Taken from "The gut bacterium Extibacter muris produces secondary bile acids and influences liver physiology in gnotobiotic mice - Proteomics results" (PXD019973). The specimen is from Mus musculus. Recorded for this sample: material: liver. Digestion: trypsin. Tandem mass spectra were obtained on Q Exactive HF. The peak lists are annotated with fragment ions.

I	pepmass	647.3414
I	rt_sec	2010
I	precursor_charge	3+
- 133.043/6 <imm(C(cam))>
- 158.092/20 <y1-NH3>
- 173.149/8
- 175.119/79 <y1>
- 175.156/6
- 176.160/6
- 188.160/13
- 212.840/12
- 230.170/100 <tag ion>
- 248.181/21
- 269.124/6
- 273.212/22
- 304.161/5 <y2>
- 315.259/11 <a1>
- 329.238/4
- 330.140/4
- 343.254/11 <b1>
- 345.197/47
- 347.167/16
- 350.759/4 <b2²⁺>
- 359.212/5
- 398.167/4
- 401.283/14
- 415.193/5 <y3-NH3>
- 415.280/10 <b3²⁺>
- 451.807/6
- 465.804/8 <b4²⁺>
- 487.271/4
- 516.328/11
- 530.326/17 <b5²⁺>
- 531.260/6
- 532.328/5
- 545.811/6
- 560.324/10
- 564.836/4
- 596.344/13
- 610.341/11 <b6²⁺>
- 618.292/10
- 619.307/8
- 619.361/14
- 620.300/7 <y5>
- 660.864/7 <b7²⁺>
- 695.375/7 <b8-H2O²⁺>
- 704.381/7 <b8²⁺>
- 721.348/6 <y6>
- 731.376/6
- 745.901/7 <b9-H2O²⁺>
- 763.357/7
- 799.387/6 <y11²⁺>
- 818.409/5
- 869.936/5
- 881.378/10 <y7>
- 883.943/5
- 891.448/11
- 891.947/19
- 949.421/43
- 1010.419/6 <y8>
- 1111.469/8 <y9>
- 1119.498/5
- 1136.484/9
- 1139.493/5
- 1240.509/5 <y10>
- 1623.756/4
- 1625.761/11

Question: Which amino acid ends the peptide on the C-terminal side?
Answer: R, arginine.

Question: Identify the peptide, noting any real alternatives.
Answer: [TMT6plex]-IK[TMT6plex]ETEC[Carbamidomethyl]TSTQER [0.99]

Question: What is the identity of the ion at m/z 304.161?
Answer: m/z 304.161: y2, the last 2 residues (ER), charge 1+.